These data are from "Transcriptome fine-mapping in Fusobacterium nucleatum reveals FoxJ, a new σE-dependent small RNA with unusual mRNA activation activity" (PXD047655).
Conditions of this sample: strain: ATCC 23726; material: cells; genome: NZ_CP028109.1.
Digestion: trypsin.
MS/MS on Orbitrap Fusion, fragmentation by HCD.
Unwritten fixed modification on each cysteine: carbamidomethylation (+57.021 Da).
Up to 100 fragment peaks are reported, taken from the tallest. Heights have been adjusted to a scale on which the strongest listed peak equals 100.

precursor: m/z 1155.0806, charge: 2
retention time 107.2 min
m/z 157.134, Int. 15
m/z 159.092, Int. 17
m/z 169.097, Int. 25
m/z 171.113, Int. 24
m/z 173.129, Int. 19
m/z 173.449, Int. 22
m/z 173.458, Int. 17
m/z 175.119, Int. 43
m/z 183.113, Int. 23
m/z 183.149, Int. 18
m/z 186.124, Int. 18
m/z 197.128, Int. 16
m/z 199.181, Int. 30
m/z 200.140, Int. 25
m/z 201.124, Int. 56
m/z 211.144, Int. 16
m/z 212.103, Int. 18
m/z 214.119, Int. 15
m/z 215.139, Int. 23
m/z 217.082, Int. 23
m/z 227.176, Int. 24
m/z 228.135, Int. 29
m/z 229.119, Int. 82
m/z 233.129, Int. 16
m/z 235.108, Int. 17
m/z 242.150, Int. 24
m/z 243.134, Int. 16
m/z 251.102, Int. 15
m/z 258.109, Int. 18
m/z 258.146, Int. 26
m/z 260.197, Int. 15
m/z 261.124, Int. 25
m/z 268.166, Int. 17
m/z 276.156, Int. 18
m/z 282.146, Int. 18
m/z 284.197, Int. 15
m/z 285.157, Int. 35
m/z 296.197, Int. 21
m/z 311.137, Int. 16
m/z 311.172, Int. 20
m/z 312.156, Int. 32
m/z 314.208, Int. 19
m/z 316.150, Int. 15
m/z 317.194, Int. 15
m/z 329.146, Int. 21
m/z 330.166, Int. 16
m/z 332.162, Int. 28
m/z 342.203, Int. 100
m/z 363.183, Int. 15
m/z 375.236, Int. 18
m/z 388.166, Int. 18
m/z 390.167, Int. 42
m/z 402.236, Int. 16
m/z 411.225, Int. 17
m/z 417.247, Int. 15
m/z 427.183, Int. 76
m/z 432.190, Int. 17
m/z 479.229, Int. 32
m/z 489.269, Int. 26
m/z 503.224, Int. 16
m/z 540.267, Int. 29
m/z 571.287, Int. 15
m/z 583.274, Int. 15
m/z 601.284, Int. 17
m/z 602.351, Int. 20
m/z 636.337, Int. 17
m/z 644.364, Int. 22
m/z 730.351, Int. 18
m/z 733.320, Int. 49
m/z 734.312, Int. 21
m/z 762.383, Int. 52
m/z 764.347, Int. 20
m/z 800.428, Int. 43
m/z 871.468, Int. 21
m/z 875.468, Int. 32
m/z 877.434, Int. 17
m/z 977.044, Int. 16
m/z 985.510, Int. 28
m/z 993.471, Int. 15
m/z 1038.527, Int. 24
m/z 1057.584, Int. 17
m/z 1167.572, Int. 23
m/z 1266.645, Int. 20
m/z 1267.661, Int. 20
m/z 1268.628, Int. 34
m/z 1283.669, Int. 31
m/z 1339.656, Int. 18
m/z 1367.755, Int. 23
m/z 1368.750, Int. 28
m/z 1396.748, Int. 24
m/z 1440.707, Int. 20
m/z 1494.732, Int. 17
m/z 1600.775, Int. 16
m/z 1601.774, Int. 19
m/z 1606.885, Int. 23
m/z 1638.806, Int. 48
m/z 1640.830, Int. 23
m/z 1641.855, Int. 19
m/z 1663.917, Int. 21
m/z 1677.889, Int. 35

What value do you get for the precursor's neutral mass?
Taking the proton mass 1.00728 off the m/z and then multiplying by 2 gives 2308.147 Da.

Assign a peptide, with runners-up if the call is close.
LDLISEPTTATEYICLNVEK (99%)

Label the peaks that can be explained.
| m/z | ion |
|---|---|
| 276.16 | y2 |
| 489.27 | y4 |
| 602.35 | y5 |
| 762.38 | y6 |
| 875.47 | y7 |
| 1038.53 | y8 |
| 1167.57 | y9 |
| 1268.63 | y10 |
| 1339.66 | y11 |
| 1440.71 | y12 |
| 1638.81 | y14 |
| 229.12 | b2 |
| 342.20 | b3 |
| 258.15 | y2-H2O |
| 201.12 | a2 |
| 314.21 | a3 |
| 312.16 | int(ISE-H2O) |
| 330.17 | int(ISE) |
| 388.17 | int(CLN) |
| 601.28 | int(PTTATE) |

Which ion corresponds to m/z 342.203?
m/z 342.203 is identified as b3, representing the first 3 residues (LDL), charge 1+.